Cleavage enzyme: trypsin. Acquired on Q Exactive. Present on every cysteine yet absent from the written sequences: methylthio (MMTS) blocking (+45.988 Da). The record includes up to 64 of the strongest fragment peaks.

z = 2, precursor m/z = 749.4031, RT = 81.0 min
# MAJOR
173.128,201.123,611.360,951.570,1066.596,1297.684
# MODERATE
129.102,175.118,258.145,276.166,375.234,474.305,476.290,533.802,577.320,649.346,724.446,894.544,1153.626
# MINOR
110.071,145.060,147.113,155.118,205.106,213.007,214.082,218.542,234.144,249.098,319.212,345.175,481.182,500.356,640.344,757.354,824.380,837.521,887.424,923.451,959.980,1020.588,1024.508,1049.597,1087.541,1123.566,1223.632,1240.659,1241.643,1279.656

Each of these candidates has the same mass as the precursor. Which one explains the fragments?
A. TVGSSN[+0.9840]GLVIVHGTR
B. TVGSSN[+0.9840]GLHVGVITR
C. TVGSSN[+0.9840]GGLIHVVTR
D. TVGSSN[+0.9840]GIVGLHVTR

Selected: C, TVGSSN[+0.9840]GGLIHVVTR. Matched fragment ions of the b and y series: 15 for A, 15 for B, 22 for C and 17 for D.

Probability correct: 0.99
Fragment assignments: y1+ +R at 175.118; y2+ +T at 276.166; y3+ +V at 375.234; y4+ +V at 474.305; y5+ +H at 611.360; y6+ +I at 724.446; y7+ +L at 837.521; y8+ +G at 894.544; y9+ +G at 951.570; y9++ at 476.290; y10+ +N[+0.9840] at 1066.596; y10++ at 533.802; y11+ +S at 1153.626; y11++ at 577.320; y12+ +S at 1240.659; y13+ +G at 1297.684; y13++ at 649.346; b2+ +TV at 201.123; b3+ +G at 258.145; b4+ +S at 345.175; b11+ at 1024.508; b12+ +V at 1123.566; y12-NH3+ at 1223.632; y13-H2O++ at 640.344; a2+ at 173.128; internal GS at 145.060; imm H at 110.071